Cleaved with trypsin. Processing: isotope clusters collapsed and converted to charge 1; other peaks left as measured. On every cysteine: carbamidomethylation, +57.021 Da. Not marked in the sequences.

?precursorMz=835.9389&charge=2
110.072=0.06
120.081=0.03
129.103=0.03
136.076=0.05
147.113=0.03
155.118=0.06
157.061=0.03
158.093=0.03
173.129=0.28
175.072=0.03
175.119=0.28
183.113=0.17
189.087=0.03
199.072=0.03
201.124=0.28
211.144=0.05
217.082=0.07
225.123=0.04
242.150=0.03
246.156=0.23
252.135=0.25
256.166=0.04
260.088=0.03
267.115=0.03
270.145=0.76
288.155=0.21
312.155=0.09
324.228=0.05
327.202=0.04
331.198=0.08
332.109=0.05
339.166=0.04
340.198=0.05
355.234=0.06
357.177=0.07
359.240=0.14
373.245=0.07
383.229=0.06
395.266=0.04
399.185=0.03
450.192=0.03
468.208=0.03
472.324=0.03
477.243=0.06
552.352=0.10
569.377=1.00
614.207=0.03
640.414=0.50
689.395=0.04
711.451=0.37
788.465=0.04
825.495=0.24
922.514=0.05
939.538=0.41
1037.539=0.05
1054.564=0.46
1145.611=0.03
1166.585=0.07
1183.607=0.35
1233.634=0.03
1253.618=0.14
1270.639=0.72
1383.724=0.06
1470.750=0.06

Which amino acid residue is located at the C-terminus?
Arginine, R.

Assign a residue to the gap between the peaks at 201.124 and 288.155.
The distance between the peaks is 87.031, which fits the residue mass of serine (S), 87.032.

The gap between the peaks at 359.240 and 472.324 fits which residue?
Spacing 113.084 -> leucine or isoleucine (L/I), residue mass 113.084.

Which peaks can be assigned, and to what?
y5 = 569.377; b3-H2O = 270.145; y12 = 1270.639; y6 = 640.414; y10 = 1054.564; y9 = 939.538; y7 = 711.451; y11 = 1183.607; y1 = 175.119; a2 = 173.129; b2 = 201.124; y8 = 825.495; y2 = 246.156; b3 = 288.155; b2-H2O = 183.113; y3 = 359.240; y12-NH3 = 1253.618; y5-NH3 = 552.352; internal SE = 217.082; y11-NH3 = 1166.585; y13 = 1383.724; b4-H2O = 383.229; y14 = 1470.750; internal PLL = 324.228; internal PL = 211.144; internal SED = 332.109; y10-NH3 = 1037.539; y9-NH3 = 922.514; internal APLL = 395.266; y4 = 472.324; internal SE-H2O = 199.072; y1-NH3 = 158.093; internal SS-H2O = 157.061; internal SS = 175.072; internal SE-CO = 189.087

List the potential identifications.
LSSLSEDNNAAPLLAR [0.99]